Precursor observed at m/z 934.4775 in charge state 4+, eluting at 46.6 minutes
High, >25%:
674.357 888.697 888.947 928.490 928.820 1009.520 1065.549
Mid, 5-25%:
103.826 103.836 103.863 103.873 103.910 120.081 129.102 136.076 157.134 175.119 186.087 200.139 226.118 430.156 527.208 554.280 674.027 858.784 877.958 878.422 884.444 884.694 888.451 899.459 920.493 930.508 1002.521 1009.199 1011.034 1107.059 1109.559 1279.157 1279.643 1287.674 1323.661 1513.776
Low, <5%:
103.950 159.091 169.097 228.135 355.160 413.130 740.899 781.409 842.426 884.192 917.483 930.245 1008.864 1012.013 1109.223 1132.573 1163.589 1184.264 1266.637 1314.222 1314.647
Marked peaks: y15 2+ 842.43 | y20 2+ 1107.06 | y21 2+ +I 1163.59 | y27 3+ 1008.86 | y30 3+ +EGD 1109.22 | y32 3+ +PQ 1184.26 | y32 4+ 888.45 | y1-H2O 129.10 | y18-H2O 2+ 1012.01 | b15-H2O 2+ 781.41 | a2 157.13 | imm Y 136.08 | y32 4+ iso1 888.70 | y32 4+ iso2 888.95 | y27 3+ iso1 1009.20 | y30 3+ iso1 1109.56
Top candidate: ALPQEGDPTLMQKIGDMILYGGSYVHETASKEKK
Conf.: low, 60%
Could also be: other [low, 40%]

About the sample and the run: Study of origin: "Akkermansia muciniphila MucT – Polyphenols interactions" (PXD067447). The sample analysed here came from Akkermansia muciniphila ATCC BAA-835. Conditions of this sample: strain: MucT (ATCC BAA-835); material: cells; medium: basal medium; treatment: vehicle control; time: 21 h. The digesting enzyme was trypsin. The spectra come from Orbitrap Exploris 480, and fragmentation was by HCD.